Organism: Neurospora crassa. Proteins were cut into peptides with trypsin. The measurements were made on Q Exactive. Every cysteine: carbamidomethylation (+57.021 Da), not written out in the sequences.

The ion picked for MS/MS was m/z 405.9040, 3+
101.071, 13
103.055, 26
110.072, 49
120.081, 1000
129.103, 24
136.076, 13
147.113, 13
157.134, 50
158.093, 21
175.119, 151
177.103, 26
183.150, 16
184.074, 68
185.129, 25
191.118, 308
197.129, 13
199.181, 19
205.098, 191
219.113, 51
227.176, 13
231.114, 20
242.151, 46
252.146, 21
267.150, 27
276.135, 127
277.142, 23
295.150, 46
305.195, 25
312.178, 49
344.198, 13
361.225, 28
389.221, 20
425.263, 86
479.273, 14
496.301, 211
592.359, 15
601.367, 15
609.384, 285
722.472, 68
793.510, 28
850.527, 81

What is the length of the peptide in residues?
It has 11 residues.

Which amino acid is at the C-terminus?
R, that is, arginine.

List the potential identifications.
AFFGAILALHR
Confidence: almost certain, 99%

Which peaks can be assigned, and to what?
175.119 is y1 +R | 312.178 is y2 +H | 425.263 is y3 +L | 496.301 is y4 +A | 609.384 is y5 +L | 305.195 is y5++ | 722.472 is y6 +I | 793.510 is y7 +A | 850.527 is y8 +G | 219.113 is b2 +AF | 158.093 is y1-NH3 | 295.150 is y2-NH3 | 479.273 is y4-NH3 | 592.359 is y5-NH3 | 191.118 is a2 | 157.134 is internal-AI-CO | 177.103 is internal-FG-CO | 185.129 is internal-AI | 199.181 is internal-IL-CO | 205.098 is internal-FG | 227.176 is internal-IL | 242.151 is internal-GAI | 276.135 is internal-FGA | 389.221 is internal-FGAI | 110.072 is H immonium | 120.081 is F immonium

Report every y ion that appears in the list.
y1, y2, y3, y4, y5, y6, y7 and y8.

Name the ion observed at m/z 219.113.
m/z 219.113 is identified as b2, representing the first 2 residues (AF), charge 1+.